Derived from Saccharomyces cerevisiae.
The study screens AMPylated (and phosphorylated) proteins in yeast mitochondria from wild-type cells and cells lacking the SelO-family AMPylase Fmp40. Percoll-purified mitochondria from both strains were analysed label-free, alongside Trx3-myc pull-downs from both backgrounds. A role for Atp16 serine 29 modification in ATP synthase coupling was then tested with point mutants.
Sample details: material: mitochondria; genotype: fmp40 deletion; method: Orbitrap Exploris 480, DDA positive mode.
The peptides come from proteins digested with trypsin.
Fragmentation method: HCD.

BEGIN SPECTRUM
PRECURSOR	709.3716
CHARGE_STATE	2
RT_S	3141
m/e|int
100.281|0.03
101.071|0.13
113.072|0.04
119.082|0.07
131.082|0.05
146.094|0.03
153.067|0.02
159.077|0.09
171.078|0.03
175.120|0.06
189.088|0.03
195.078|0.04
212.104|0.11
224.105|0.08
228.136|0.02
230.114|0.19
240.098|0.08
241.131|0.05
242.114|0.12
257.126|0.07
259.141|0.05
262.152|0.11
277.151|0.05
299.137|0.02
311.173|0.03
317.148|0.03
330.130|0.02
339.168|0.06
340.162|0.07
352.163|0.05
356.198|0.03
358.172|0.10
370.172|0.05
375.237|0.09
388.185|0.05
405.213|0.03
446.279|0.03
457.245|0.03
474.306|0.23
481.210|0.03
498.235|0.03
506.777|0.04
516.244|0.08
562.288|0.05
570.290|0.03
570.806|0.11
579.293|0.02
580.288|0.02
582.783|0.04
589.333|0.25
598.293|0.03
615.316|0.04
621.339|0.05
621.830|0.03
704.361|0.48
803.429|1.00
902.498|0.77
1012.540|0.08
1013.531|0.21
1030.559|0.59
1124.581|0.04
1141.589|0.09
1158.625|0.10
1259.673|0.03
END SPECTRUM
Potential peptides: {"ASTQQVVDDVLSR": "99%"}
Chemical formula: C58H100N18O23
Calculated mass: 1416.7209 Da
Share of listed intensity explained: 84%
Cleavages seen: 11 of 12
Protein's organism: Saccharomyces cerevisiae
Peak labels: y1 = 175.120, y2 = 262.152, y3 = 375.237, y4 = 474.306, y5 = 589.333, y6 = 704.361, y7 = 803.429, y8 = 902.498, y9 = 1030.559, y10 = 1158.625, y11 = 1259.673, b2 = 159.077, b4 = 388.185, b5 = 516.244, b6 = 615.316, y9-H2O = 1012.540, y9-NH3 = 1013.531, y9-H2O^2+ = 506.777, y10-NH3 = 1141.589, y10-H2O^2+ = 570.806, b3-H2O = 242.114, b4-H2O = 370.172, b5-H2O = 498.235, a2 = 131.082, internal ST-H2O = 171.078, internal ST = 189.088, internal TQ-H2O = 212.104, internal QV = 228.136, internal TQ = 230.114, internal QQ = 257.126, internal STQ-H2O = 299.137, internal STQ = 317.148, internal VDD = 330.130, internal TQQ-H2O = 340.162, internal TQQ = 358.172, internal TQQV = 457.245, imm. Q = 101.071